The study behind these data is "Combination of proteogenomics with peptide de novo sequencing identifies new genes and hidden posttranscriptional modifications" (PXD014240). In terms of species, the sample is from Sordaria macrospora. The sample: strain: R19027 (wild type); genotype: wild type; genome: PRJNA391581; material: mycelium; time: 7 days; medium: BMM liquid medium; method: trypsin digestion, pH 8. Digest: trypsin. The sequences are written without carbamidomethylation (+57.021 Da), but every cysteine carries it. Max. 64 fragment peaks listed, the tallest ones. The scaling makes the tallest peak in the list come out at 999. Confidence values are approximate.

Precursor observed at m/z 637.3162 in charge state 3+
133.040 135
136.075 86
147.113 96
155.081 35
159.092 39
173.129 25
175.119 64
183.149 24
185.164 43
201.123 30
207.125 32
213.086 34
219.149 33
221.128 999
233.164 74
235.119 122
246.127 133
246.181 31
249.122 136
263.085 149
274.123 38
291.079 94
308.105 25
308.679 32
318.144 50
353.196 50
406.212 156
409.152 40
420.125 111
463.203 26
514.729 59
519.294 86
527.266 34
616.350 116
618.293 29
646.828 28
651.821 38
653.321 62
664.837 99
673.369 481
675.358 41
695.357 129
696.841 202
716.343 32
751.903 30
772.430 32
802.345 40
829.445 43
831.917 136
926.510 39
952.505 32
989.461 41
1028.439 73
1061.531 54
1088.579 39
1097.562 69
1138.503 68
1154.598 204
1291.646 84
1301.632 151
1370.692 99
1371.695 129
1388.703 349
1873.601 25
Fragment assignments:
mz,ion
147.113,y1 +K
246.181,y2 +V
406.212,y3 +C
519.294,y4 +I
616.350,y5 +P
308.679,y5(2+)
673.369,y6 +G
772.430,y7 +V
829.445,y8 +G
926.510,y9 +P
1097.562,y12 +GGG
1154.598,y13 +G
1291.646,y14 +H
1388.703,y15 +P
249.122,b2 +TF
409.152,b3 +C
1138.503,b12
1371.695,y15-17
221.128,a2
155.081,internal GP
207.125,internal PH-28
235.119,internal PH
246.127,internal CI-28
274.123,internal CI
308.105,internal FC
463.203,internal PHGGGG
Shortlist: {"TFCIPHGGGGPGVGPICVK": 0.99}
Theoretical neutral mass: 1908.9339 Da | Explained intensity: 59% | Backbone bonds with an ion: 15 of 18 | Protein: Glycine cleavage system P protein (SMACR_05995, A0A8S8ZUT7) | Taxon: Sordaria macrospora | Measured neutral mass: 1908.927 Da